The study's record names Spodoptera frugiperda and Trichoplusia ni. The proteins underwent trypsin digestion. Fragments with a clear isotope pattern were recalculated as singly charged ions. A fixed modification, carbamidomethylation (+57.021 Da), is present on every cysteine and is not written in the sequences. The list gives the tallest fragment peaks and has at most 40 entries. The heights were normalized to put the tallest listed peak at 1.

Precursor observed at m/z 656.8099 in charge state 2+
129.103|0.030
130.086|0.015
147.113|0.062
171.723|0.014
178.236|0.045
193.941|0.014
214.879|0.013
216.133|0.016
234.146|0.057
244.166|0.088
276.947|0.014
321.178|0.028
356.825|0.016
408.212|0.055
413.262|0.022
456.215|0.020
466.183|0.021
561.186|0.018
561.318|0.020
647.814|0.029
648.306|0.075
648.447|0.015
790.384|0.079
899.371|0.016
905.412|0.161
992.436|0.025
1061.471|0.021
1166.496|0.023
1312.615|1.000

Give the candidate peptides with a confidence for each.
RSGIFNDDSSSK, 99%

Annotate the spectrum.
m/z 1312.615: precursor
m/z 905.412: b8
m/z 790.384: b7
m/z 648.306: precursor-17(2+)
m/z 147.113: y1
m/z 234.146: y2
m/z 408.212: y4
m/z 129.103: y1-18
m/z 647.814: precursor-18(2+)
m/z 321.178: y3
m/z 992.436: b9
m/z 1166.496: b11
m/z 1061.471: b10-18
m/z 561.318: b5
m/z 216.133: y2-18
m/z 899.371: y8
m/z 130.086: y1-17

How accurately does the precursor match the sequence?
Theoretical m/z = 656.8100, thus error = -0.2 ppm.